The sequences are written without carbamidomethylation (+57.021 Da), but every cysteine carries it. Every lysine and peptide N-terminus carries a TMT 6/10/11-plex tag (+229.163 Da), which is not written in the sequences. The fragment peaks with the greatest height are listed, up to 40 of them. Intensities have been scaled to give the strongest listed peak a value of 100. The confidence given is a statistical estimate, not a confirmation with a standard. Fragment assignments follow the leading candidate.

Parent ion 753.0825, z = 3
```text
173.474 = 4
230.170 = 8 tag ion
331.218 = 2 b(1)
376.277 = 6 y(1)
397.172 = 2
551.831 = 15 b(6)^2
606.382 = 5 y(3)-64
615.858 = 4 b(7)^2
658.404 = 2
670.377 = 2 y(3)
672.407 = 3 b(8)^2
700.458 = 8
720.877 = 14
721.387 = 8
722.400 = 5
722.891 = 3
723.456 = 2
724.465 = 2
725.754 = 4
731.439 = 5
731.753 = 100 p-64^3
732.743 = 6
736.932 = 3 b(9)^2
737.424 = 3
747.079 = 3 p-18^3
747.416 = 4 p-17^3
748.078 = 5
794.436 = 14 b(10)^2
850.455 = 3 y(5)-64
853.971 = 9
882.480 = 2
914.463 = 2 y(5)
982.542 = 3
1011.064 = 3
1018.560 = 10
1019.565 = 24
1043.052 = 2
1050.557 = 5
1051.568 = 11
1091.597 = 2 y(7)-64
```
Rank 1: TVAEKDQIEDFM(ox)K (99%)
Modifications: oxidation on M12
Monoisotopic mass: 2256.2280 Da
Bond coverage: 7 of 12
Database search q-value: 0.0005
Residues the ladder does not order: V2-D6, F11-M12

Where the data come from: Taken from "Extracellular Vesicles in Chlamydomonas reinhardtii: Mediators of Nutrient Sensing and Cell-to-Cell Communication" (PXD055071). Material from Chlamydomonas reinhardtii was analysed. Sample details: material: extracellular vesicles from culture medium. Peptides were generated by digestion with trypsin. Instrument: Orbitrap Fusion; fragmentation: HCD.